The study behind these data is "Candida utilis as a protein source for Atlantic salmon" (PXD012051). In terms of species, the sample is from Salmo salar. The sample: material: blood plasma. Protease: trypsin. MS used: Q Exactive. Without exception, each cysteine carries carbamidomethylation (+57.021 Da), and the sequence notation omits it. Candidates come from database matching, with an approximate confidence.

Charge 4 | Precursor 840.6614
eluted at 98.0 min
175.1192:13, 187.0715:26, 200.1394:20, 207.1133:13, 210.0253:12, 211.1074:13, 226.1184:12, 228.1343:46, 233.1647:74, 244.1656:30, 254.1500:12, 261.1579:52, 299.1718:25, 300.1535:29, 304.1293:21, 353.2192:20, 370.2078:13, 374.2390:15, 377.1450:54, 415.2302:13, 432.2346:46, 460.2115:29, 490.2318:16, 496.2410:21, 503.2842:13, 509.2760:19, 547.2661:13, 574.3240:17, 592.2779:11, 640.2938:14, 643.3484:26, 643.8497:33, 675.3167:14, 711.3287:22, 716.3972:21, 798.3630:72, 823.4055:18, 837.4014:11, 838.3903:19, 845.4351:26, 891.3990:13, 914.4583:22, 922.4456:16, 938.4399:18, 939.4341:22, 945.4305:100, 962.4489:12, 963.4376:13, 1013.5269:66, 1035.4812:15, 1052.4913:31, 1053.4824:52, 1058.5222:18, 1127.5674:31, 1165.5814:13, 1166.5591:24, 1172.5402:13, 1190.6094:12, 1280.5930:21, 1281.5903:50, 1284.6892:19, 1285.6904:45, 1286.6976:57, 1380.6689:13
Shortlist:
1. FLEDAKHFYASEGFTVDFKNPAEAAAEINK, good
Theoretical neutral mass: 3358.6146 Da
Precursor error: +0.6 ppm
Intensity explained: 21%
Bond coverage: 8 of 29
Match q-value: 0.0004
Protein: Alpha-1-antitrypsin homolog (LOC106608112, A0A1S3SAE4)
Location: 162-191
Taxon: Salmo salar
Measured neutral mass: 3358.616 Da
Fragment assignments:
a2	233.1647
b2	261.1579
y3	374.2390
y4	503.2842
y5	574.3240
b12-NH3²⁺	711.3287
y7	716.3972
b7-H2O	823.4055
y8	845.4351
y10	1013.5269
y11	1127.5674